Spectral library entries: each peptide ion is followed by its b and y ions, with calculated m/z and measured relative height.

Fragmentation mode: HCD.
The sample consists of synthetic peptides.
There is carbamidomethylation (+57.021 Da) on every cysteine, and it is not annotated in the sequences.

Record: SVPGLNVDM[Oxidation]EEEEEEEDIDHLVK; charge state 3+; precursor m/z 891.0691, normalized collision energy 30
147.113	366	y1
187.108	400	b2
246.181	266	y2
359.265	100	y3
362.721	67	y6^2
420.235	67	y7^2
484.756	67	y8^2
496.324	433	y4
611.351	266	y5
613.799	67	y10^2
724.435	333	y6
839.462	500	y7
871.884	67	y14^2
945.401	133	y15^2
968.505	599	y8
1002.915	433	y16^2
1052.449	100	y17^2
1097.547	566	y9
1109.471	366	y18^2
1166.013	100	y19^2
1194.523	266	y20^2
1226.590	366	y10
1243.050	999	y21^2
1355.633	133	y11

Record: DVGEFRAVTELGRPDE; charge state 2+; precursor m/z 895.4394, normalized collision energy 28
215.103	10	b2
360.140	90	y3
401.167	10	b4
573.263	30	y5
621.826	20	y11^2
686.347	110	y6
695.360	280	y12^2
704.336	30	b6
715.873	280	b13^2
764.399	60	b14^2
788.392	20	y14^2
815.389	20	y7
821.913	769	b15^2
837.926	999	y15^2
874.442	70	b8
916.437	40	y8
975.489	10	b9
1015.505	20	y9
1086.543	40	y10
1104.532	80	b10
1217.616	20	b11

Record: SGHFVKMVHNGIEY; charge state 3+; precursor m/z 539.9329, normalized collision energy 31
145.061	10	b2
182.081	999	y1
282.120	320	b3
311.124	30	y2
429.188	200	b4
512.263	100	b9^2
528.257	150	b5
569.285	90	b10^2
595.305	10	y10^2
597.795	609	b11^2
654.338	340	b12^2
656.352	20	b6
718.859	300	b13^2
787.392	20	b7
886.460	40	b8
1023.519	30	b9

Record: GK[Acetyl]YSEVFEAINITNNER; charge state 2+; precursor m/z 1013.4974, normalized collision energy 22
175.119	70	y1
228.134	210	b2
391.198	190	b3
418.204	90	y3
532.247	290	y4
607.272	90	b5
633.295	849	y5
706.341	380	b6
746.379	270	y6
853.409	260	b7
860.422	999	y7
899.934	100	y15^2
973.506	619	y8
982.452	270	b8
1044.543	549	y9
1053.489	370	b9
1166.573	529	b10
1173.586	509	y10
1320.654	869	y11
1393.700	310	b12
1419.723	340	y12
1494.747	90	b13
1635.797	100	y14

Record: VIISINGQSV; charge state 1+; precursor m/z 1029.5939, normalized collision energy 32
118.086	30	y1
205.118	61	y2
213.160	999	b2
326.244	379	b3
333.177	76	y3
390.198	45	y4
413.276	651	b4
504.241	136	y5
526.360	76	b5
617.325	76	y6
640.403	91	b6
697.424	136	b7
704.357	61	y7
817.441	30	y8
825.483	30	b8
912.515	30	b9

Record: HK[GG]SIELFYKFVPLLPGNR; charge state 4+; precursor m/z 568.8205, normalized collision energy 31
175.119	30	y1
222.122	390	y4^2
278.664	20	y5^2
346.183	120	y3
380.204	50	b2
411.727	20	b6^2
443.236	999	y4
485.261	20	b7^2
535.293	10	b12^3
556.320	70	y5
566.793	10	b8^2
580.320	20	b4
630.840	10	b9^2
669.404	20	y6
704.375	100	b10^2
709.363	40	b5
753.909	270	b11^2
766.457	20	y7
802.435	30	b12^2
822.447	50	b6
858.977	260	b13^2
915.519	40	b14^2
969.515	40	b7
1132.579	50	b8

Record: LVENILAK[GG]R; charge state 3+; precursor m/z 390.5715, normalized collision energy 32
175.119	220	y1
213.160	200	b2
342.202	60	b3
417.257	170	y2
456.245	170	b4
488.294	999	y3
569.329	80	b5
601.378	589	y4
714.462	140	y5
828.505	100	y6